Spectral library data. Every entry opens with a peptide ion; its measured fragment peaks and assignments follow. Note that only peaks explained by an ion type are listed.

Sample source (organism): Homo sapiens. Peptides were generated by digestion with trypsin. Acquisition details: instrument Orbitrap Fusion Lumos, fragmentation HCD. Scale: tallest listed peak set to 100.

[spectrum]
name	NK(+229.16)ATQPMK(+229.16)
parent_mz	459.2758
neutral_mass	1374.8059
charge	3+
|mass|RelativeIntensity|annotation|
|-----|-----|-----|
|230.17|74|tag ion|
|272.17|7|b3²⁺|
|302.69|13|y3²⁺|
|376.28|63|y1|
|444.31|7|a2|
|472.31|84|b2|
|507.32|44|y2|
|543.34|33|b3|
|604.37|100|y3|
|626.38|15|b4-H2O|
|644.39|12|b4|
|715.41|21|y4-NH3|
|772.45|10|b5|
Probability correct: 99%

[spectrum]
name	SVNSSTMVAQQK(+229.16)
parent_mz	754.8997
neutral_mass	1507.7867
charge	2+
|mass|RelativeIntensity|annotation|
|-----|-----|-----|
|159.11|30|a2|
|174.09|4|int(NS-CO)|
|187.11|11|b2|
|202.08|12|int(NS)|
|230.17|30|tag ion|
|301.15|11|b3|
|370.17|7|b4-H2O|
|376.28|42|y1|
|388.18|7|b4|
|487.31|9|y2-NH3|
|504.34|42|y2|
|614.39|5|y3-H2O|
|615.37|11|y3-NH3|
|632.39|38|y3|
|686.41|8|y4-NH3|
|703.43|100|y4|
|802.50|50|y5|
|933.54|27|y6|
|1034.59|24|y7|
|1121.62|13|y8|
|1208.65|7|y9|
|1322.70|7|y10|
Probability correct: 99%

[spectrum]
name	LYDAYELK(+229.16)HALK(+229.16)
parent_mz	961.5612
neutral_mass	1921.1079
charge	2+
|mass|RelativeIntensity|annotation|
|-----|-----|-----|
|230.17|73|tag ion|
|376.28|51|y1|
|392.18|17|b3|
|463.22|18|b4|
|489.36|24|y2|
|560.40|49|y3|
|584.40|18|y6²⁺|
|697.46|74|y4|
|730.46|20|y8²⁺|
|765.98|100|y9²⁺|
|823.49|16|y10²⁺|
|952.55|31|precursor-H2O²⁺|
|1054.71|32|y5|
|1167.80|22|y6|
|1225.66|44|b8|
|1362.74|22|b9|
Probability correct: 99%

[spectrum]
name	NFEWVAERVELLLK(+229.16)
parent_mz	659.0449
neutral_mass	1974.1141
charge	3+
|mass|RelativeIntensity|annotation|
|-----|-----|-----|
|120.08|27|imm. F|
|159.09|21|imm. W|
|230.17|22|tag ion|
|234.12|49|a2|
|245.09|13|b2-NH3|
|262.12|27|b2|
|376.28|57|y1|
|391.16|28|b3|
|489.36|41|y2|
|550.37|10|y7²⁺|
|602.44|15|y3|
|614.90|11|y8²⁺|
|650.41|58|y9²⁺|
|699.95|73|y10²⁺|
|715.53|12|y4|
|792.99|100|y11²⁺|
|844.57|9|y5|
|848.50|14|y12-H2O²⁺|
|857.51|76|y12²⁺|
|1260.60|8|b10|
Probability correct: 99%

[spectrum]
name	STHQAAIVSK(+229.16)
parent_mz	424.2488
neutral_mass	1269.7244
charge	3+
|mass|RelativeIntensity|annotation|
|-----|-----|-----|
|110.07|12|imm. H|
|230.17|18|tag ion|
|266.12|9|int(HQ)|
|271.14|2|int(QAA)|
|308.14|4|b3-H2O|
|326.15|10|b3|
|337.16|4|int(HQA)|
|376.28|34|y1|
|408.20|6|int(HQAA)|
|445.30|3|y2-H2O|
|454.20|17|b4|
|463.31|100|y2|
|497.25|2|a5|
|507.23|3|b5-H2O|
|508.22|2|b5-NH3|
|525.24|27|b5|
|544.36|3|y3-H2O|
|562.38|29|y3|
|568.28|5|a6|
|578.27|4|b6-H2O|
|579.26|4|b6-NH3|
|596.28|30|b6|
|709.36|6|b7|
Probability correct: 99%

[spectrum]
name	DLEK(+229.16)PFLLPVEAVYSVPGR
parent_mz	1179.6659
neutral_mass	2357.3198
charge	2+
|mass|RelativeIntensity|annotation|
|-----|-----|-----|
|136.08|21|imm. Y|
|175.12|15|y1|
|230.17|100|tag ion|
|312.17|16|y3-NH3|
|329.19|47|y3|
|397.21|13|int(PVEA)|
|678.36|12|y6|
|687.42|28|a4|
|715.42|73|b4|
|848.46|30|y8|
|959.54|17|b6|
|1001.09|16|y16²⁺|
|1072.62|30|b7|
|1171.15|12|precursor-NH3²⁺|
|1173.62|54|y11|
|1185.70|33|b8|
|1286.71|20|y12|
|1399.77|11|y13|
|1643.90|27|y15|
Probability correct: 99%